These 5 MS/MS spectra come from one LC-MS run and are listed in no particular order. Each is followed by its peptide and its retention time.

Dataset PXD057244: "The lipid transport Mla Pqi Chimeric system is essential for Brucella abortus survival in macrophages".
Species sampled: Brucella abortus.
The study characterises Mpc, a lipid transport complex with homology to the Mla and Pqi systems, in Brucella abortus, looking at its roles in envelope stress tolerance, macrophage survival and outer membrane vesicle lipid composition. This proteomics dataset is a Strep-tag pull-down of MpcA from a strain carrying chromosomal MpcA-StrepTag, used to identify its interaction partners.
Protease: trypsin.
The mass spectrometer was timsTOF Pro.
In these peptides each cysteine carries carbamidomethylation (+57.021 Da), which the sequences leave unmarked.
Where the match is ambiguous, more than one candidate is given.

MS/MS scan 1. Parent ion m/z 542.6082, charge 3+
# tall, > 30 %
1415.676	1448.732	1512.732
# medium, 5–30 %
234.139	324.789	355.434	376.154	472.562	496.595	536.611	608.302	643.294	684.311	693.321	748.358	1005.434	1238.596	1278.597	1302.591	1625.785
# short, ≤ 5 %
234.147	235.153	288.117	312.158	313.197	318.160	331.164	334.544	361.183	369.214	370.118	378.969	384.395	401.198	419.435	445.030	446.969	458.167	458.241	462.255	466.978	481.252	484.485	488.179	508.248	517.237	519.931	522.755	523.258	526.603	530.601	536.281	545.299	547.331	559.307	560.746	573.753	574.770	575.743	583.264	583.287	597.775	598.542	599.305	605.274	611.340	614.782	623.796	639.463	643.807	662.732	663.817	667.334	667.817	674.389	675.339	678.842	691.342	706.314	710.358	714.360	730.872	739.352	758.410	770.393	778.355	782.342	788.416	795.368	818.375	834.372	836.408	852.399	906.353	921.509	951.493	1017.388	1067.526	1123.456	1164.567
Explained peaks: 234.147 = y2 +SK, 462.255 = y4 +ID, 852.399 = y7 +DKM[+15.9949], 508.248 = y8(2+) +Y, 1302.591 = y11 +GTE, 1415.676 = y12 +L, 472.562 = y12(3+), 1512.732 = y13 +P, 611.340 = b6, 1164.567 = b10, 331.164 = y3-18, 788.416 = y7-64, 614.782 = y10-17(2+), 1238.596 = y11-64, 643.294 = y11-17(2+), 1448.732 = y13-64, 748.358 = y13-17(2+), 536.611 = parent-18(3+), 369.214 = internal PLGT, 376.154 = internal M[+15.9949]ID
Best hit: LPLGTEYDKM[+15.9949]IDSK
Confidence: secure, 98%
RT: 25.6 min

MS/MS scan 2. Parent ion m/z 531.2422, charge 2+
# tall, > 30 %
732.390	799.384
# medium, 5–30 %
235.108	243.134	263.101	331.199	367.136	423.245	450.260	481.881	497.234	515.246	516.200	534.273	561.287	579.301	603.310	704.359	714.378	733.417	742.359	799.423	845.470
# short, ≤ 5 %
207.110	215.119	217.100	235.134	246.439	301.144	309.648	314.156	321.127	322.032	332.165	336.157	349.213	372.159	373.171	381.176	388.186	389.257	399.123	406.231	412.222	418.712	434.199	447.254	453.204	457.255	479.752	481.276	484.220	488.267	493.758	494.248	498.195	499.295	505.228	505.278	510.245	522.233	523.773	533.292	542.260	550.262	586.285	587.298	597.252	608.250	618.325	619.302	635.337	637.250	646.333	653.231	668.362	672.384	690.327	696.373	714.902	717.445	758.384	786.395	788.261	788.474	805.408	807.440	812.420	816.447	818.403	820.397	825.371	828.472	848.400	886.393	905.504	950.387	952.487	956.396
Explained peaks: 349.213 = y3 +TTK, 450.260 = y4 +T, 579.301 = y5 +E, 742.359 = y6 +Y, 799.384 = y7 +G, 263.101 = b2 +DF, 331.199 = y3-18, 561.287 = y5-18, 235.108 = a2, 522.233 = parent-18(2+)
Best hit: DFGYETTTK
Confidence: secure, 99%
RT: 18.9 min

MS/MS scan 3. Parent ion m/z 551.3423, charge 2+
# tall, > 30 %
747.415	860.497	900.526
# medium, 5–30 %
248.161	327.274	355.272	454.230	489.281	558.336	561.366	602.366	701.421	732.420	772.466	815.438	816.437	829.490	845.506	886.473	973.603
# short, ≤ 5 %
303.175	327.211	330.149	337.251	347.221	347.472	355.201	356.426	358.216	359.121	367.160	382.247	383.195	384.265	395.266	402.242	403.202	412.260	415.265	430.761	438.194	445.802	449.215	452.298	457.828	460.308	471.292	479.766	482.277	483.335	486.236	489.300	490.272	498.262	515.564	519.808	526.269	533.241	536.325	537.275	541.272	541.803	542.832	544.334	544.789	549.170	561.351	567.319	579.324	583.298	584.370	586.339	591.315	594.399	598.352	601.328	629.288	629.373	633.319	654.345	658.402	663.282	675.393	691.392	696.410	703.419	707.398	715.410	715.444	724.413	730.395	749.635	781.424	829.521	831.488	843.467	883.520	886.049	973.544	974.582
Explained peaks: 303.175 = y2 +QR, 579.324 = y4 +LY, 747.415 = y6 +PA, 860.497 = y7 +I, 430.761 = y7(2+), 355.272 = b3 +KLI, 449.215 = y3-17, 730.395 = y6-17, 843.467 = y7-17, 327.274 = a3, 542.832 = parent-17(2+), 395.266 = internal LIPA
Best hit: KLIPALYQR
Confidence: probable, 85%
Apparently also in the isolation window: TVAGGLLVQSR, charge 2, m/z 550.83; its peaks: 489.281 = y4, 602.366 = y5, 715.444 = y6, 772.466 = y7, 829.490 = y8, 900.526 = y9
RT: 27.3 min

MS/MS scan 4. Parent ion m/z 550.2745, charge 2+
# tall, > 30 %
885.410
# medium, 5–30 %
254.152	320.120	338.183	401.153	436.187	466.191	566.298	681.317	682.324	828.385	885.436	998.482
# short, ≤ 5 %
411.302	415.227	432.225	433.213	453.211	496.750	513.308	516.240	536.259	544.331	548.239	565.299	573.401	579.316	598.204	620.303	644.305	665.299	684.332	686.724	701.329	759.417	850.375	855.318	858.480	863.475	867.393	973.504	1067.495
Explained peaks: 338.183 = y2 +YR, 453.211 = y3 +D, 566.298 = y4 +I, 681.317 = y5 +D, 828.385 = y6 +F, 885.410 = y7 +G, 998.482 = y8 +L, 436.187 = y3-17, 867.393 = y7-18, 254.152 = b3-18, 516.240 = b5-18
Best hit: TLGFDIDYR
Confidence: secure, 99%
RT: 37.8 min

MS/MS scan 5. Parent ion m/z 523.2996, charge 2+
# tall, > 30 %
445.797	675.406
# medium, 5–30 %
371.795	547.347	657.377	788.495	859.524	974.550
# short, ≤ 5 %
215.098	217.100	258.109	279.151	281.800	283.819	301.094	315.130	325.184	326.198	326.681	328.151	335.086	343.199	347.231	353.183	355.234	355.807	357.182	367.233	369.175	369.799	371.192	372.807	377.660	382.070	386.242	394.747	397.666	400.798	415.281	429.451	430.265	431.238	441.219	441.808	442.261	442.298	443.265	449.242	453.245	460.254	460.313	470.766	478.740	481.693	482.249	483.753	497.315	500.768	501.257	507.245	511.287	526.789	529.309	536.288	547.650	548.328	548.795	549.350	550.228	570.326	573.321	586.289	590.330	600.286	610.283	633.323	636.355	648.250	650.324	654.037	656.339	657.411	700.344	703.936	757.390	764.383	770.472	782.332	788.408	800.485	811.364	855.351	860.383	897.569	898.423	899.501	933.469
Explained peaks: 347.231 = y3 +LSK, 460.313 = y4 +L, 547.347 = y5 +S, 675.406 = y6 +Q, 788.495 = y7 +L, 394.747 = y7(2+), 859.524 = y8 +A, 430.265 = y8(2+), 974.550 = y9 +D, 258.109 = b3 +ADA, 371.192 = b4 +L, 586.289 = b6 +QS, 899.501 = b9 +LLS, 442.298 = y4-18, 770.472 = y7-18, 386.242 = y7-17(2+), 353.183 = b4-18, 343.199 = a4
Best hit: ADALQSLLSK
Confidence: secure, 99%
RT: 37.9 min